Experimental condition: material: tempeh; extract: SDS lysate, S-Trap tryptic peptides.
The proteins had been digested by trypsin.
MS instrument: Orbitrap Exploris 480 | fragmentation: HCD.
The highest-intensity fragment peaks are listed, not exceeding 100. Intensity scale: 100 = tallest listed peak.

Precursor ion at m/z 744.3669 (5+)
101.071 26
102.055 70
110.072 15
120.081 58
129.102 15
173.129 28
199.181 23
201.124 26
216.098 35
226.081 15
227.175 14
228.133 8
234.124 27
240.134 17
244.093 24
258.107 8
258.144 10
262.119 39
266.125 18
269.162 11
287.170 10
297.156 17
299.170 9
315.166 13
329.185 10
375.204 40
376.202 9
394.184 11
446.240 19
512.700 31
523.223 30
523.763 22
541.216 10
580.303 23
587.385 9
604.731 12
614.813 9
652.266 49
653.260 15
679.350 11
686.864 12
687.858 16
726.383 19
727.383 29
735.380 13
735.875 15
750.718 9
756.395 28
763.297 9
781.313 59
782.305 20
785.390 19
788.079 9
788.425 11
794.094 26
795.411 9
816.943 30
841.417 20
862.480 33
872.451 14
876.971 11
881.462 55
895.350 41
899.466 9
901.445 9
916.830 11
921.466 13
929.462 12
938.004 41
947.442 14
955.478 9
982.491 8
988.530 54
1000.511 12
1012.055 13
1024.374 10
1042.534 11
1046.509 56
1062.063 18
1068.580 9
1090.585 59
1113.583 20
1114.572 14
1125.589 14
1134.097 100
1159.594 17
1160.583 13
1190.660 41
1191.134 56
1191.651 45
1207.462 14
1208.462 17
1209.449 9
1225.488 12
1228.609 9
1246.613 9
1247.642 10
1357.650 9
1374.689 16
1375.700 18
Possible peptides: {"HQQEEENEGGSILSGFTLEFLEHAFSVDKQIAK": 0.99}
Mods: none
Formula: C164H249N43O56
Calculated mass: 3716.7958 Da
Error: +0.6 ppm
Backbone bonds with an ion: 19 of 32
Residues whose order the peaks leave open: H1-Q2, G10-S11, F20-L21, E22-D28, K29-K33
Matched peaks: y20 2+ = 1134.10 | immonium E = 102.06 | y19 2+ = 1090.59 | b6 = 781.31 | immonium F = 120.08 | y15 2+ = 881.46 | y17 2+ = 988.53 | b5 = 652.27 | y16 2+ = 938.00 | b7 = 895.35 | b4 2+ = 262.12 | EN-CO internal = 216.10 | b8 2+ = 512.70 | b4 = 523.22 | y14 2+ = 816.94 | y19 3+ = 727.38 | y20 3+ = 756.40 | y21 3+ = 794.09 | immonium Q = 101.07 | y2-NH3 = 201.12 | EN internal = 244.09 | IL-CO internal = 199.18 | b2 = 266.13 | y18 2+ = 1062.06 | GSI-H2O internal = 240.13 | b11-NH3 = 1208.46 | y1-H2O = 129.10 | immonium H = 110.07 | EN-H2O internal = 226.08 | b11-H2O = 1207.46 | y15-H2O 2+ = 872.45 | IL internal = 227.18 | y20-NH3 2+ = 1125.59 | GGSI internal = 315.17 | y12 2+ = 686.86 | b11-NH3 2+ = 604.73 | b11 = 1225.49 | b3 = 394.18 | b9 2+ = 541.22 | GSI internal = 258.14 | b6-H2O = 763.30 | y5 = 587.39 | QE internal = 258.11